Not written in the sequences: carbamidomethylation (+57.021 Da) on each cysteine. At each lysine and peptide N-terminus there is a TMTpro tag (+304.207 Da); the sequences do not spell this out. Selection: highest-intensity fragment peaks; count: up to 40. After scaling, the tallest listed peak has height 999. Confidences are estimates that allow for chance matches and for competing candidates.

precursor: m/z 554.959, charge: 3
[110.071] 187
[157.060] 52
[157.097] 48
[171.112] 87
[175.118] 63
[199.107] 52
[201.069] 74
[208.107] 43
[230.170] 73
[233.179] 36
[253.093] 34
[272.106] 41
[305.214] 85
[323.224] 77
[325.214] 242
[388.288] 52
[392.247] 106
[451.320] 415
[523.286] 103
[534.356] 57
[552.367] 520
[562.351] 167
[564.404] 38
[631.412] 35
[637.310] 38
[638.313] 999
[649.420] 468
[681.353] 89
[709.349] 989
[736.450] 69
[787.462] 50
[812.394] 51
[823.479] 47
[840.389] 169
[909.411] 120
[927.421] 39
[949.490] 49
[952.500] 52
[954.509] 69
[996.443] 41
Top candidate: SMDAMSSPTK
Confidence in the match: 99%
Close rivals: -
Elemental formula: C57[13C]14H121N13[15N]4O23S2; Theoretical neutral mass: 1661.8614 Da; Explained intensity: 79%; Cleavages seen: 9 of 9; From protein: Microtubule-actin cross-linking factor 1, isoforms 1/2/3/4/5 (MACF1, Q9UPN3); Position in protein: 4490-4499; Measured neutral mass: 1661.855 Da
Matched peaks: int PT-CO = 171.11 | int PT = 199.11 | tag ion = 305.21 | y3²⁺ = 325.21 | b1 = 392.25 | y1 = 451.32 | b2 = 523.29 | y2-H2O = 534.36 | y2 = 552.37 | y3-H2O = 631.41 | b3 = 638.31 | y3 = 649.42 | a4 = 681.35 | b4 = 709.35 | y4 = 736.45 | a5 = 812.39 | y5 = 823.48 | b5 = 840.39 | b6-H2O = 909.41 | b6 = 927.42 | b7-H2O = 996.44

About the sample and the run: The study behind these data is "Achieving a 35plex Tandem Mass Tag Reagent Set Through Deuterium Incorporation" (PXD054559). The specimen is from Homo sapiens. Sample conditions: material: cells. Digestion was done with trypsin. How were the ions fragmented? By HCD.